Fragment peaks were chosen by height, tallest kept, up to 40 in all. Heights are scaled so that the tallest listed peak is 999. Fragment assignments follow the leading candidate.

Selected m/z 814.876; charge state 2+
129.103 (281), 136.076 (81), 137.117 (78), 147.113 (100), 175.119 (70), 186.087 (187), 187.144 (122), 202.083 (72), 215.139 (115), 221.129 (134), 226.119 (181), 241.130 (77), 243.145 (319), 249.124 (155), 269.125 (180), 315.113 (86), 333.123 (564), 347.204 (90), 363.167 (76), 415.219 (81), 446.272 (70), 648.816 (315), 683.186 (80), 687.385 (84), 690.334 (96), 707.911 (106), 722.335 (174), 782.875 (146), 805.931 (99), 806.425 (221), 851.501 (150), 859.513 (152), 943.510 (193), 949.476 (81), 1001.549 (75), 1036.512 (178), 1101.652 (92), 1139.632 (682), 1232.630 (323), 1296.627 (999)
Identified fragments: 175.12 is y1, 347.20 is y3, 446.27 is y4, 949.48 is y8, 1036.51 is y9, 1296.63 is y11, 648.82 is y11++, 722.34 is y12++, 186.09 is b2, 333.12 is b3, 1232.63 is y11-CH4SO, 690.33 is y12-CH4SO++, 269.13 is b3-CH4SO, 315.11 is b3-H2O, 782.88 is prec-CH4SO++, 136.08 is imm Y
Call: NAM[Oxidation]PYSDQLM[Oxidation]VTAR
Estimated confidence: confident
Other possibilities: -
Modifications: oxidation on M3 and oxidation on M10 | Elemental formula: C67H109N19O24S2 | Monoisotopic mass: 1627.7334 Da | Explained intensity: 49% | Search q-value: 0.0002 | Source protein: Cysteine--tRNA ligase (CysRS-m, Q7K3P0) | Location: 346-359 | Measured neutral mass: 1627.737 Da | Residues the ladder does not order: N1-A2, P4-Y5, D7-M10, T12-A13

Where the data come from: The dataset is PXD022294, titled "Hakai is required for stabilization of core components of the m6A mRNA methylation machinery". The sample derives from Drosophila melanogaster. Recorded for this sample: strain: S2R+; material: cells; silac mix: Hakai knockdown (heavy) vs lacZ control knockdown (light), forward. The digestion used trypsin. Note that the data were acquired on Q Exactive Plus with HCD fragmentation.